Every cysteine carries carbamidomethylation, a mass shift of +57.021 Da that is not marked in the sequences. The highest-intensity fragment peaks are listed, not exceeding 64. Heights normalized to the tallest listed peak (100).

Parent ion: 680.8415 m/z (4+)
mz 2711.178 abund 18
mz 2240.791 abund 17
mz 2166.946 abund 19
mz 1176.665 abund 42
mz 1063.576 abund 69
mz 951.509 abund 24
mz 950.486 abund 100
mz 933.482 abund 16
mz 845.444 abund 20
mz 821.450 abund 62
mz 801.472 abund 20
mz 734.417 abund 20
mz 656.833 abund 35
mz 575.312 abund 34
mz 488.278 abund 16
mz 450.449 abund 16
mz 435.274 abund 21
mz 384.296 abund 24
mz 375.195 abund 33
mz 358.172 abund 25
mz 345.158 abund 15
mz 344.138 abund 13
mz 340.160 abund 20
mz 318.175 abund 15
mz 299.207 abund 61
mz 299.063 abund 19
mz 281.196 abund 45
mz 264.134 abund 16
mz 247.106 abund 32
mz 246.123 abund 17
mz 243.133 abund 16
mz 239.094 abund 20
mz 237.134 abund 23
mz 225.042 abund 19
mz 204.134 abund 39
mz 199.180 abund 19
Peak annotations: 204.134 (y2 +GK), 318.175 (y3 +N), 375.195 (y4 +G), 488.278 (y5 +I), 575.312 (y6 +S), 845.444 (y9 +GNV), 358.172 (y4-NH3), 264.134 (a2)
Candidate sequences:
* QYWELLERPNVHYFGNVSIGNGK 0.90
Calculated monoisotopic mass: 2719.3507 Da
Precursor error: -5.1 ppm
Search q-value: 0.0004
Source protein: Putative Ferredoxin-NADP(+) reductase (NITMOv2_2087, A0A0K2GCC5)
Species: Nitrospira moscoviensis
Measured neutral mass: 2719.337 Da
Order not shown by the fragments: Q1-F14, G15-V17, G22-K23

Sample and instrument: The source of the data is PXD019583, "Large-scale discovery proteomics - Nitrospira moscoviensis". The analysed material came from Nitrospira moscoviensis. Protease: trypsin. Instrument for these spectra: Q Exactive.